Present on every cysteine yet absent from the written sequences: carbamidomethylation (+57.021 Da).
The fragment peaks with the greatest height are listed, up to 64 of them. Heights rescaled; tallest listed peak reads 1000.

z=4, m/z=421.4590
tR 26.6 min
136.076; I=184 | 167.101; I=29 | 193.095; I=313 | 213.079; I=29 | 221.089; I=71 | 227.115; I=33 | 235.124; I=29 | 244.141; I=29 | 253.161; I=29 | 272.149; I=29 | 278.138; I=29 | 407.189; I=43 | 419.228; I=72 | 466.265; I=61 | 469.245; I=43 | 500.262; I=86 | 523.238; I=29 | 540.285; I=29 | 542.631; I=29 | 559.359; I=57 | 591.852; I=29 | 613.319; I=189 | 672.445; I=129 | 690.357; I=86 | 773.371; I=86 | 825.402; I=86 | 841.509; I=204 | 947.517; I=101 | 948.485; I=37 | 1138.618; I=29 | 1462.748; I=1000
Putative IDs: {"GYGYSRPPDRDFPR": "probable"}
Chemical formula: C75H107N23O22 | Theoretical neutral mass: 1681.7961 Da | Precursor mass error: +6.4 ppm | Explained intensity: 58% | Bonds covered: 3 of 13 | Precursor neutral mass: 1681.807 Da | Stretches of unproven order: G1-Y2, Y4-R6, P7-R14
Peaks accounted for:
136.076; I=184 = imm(Y) | 167.101; I=29 = n/a | 193.095; I=313 = a2 | 213.079; I=29 = n/a | 221.089; I=71 = b2 | 227.115; I=33 = n/a | 235.124; I=29 = n/a | 244.141; I=29 = n/a | 253.161; I=29 = n/a | 272.149; I=29 = n/a | 278.138; I=29 = n/a | 407.189; I=43 = n/a | 419.228; I=72 = n/a | 466.265; I=61 = n/a | 469.245; I=43 = y11^3 | 500.262; I=86 = y8^2 | 523.238; I=29 = n/a | 540.285; I=29 = n/a | 542.631; I=29 = n/a | 559.359; I=57 = n/a | 591.852; I=29 = n/a | 613.319; I=189 = y10-17^2 | 672.445; I=129 = n/a | 690.357; I=86 = n/a | 773.371; I=86 = n/a | 825.402; I=86 = n/a | 841.509; I=204 = n/a | 947.517; I=101 = n/a | 948.485; I=37 = n/a | 1138.618; I=29 = n/a | 1462.748; I=1000 = y12

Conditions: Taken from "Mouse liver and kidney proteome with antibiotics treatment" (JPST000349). Sample species: Mus musculus. Digestion enzyme: trypsin. The instrument in this experiment was TripleTOF 5600.